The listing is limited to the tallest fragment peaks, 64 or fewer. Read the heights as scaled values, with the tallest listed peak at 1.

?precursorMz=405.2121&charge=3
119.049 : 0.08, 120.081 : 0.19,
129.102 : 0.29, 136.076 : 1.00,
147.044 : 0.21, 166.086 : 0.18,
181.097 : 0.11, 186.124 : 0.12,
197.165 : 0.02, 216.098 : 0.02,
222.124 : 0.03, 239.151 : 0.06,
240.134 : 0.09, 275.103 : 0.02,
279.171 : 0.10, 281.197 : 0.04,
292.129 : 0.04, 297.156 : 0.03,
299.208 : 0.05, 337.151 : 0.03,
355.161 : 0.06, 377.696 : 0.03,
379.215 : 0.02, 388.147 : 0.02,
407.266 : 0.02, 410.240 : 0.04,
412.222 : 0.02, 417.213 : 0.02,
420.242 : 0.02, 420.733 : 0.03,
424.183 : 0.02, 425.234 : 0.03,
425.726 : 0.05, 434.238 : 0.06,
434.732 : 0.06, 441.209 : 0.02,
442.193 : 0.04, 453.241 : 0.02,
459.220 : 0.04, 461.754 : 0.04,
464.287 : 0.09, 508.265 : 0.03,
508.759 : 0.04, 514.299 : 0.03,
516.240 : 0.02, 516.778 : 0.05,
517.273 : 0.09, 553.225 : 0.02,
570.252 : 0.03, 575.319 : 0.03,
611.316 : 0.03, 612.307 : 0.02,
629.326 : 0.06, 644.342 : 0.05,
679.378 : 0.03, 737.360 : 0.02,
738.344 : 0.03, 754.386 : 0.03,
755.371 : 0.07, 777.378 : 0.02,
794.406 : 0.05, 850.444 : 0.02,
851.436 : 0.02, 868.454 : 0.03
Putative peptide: YQKDSQGKLF
ID confidence: firm
Calculated monoisotopic mass: 1212.6139 Da
Matched intensity: 52%
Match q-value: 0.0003
Protein match: Fructose-bisphosphate aldolase B (ALDOB, P05062)
Species: Homo sapiens
Measured neutral mass: 1212.614 Da
Order taken from the database: Y1-Q2, S5-Q6
Peak assignments:
166.086,y1
279.171,y2
407.266,y3
464.287,y4
679.378,y6
794.406,y7
461.754,y8^2
292.129,b2
575.319,y5-NH3
777.378,y7-NH3
453.241,y8-NH3^2
516.778,y9-H2O^2
517.273,y9-NH3^2
275.103,b2-NH3
186.124,int(GK)
216.098,int(SQ)
299.208,int(GKL)
388.147,int(DSQG)
459.220,int(QKDS)
120.081,immonium F
136.076,immonium Y

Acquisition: This sample is of Homo sapiens origin. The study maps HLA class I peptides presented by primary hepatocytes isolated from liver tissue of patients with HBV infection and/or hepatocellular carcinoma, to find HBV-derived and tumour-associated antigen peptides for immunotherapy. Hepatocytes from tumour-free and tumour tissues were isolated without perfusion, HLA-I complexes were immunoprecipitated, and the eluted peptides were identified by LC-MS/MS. Conditions of this sample: extract: HLA-I bound peptides (immunoprecipitation). The spectra come from peptides that were not subjected to protease digestion. Mass spectrometer: Orbitrap Fusion Lumos. Fragmentation method: HCD.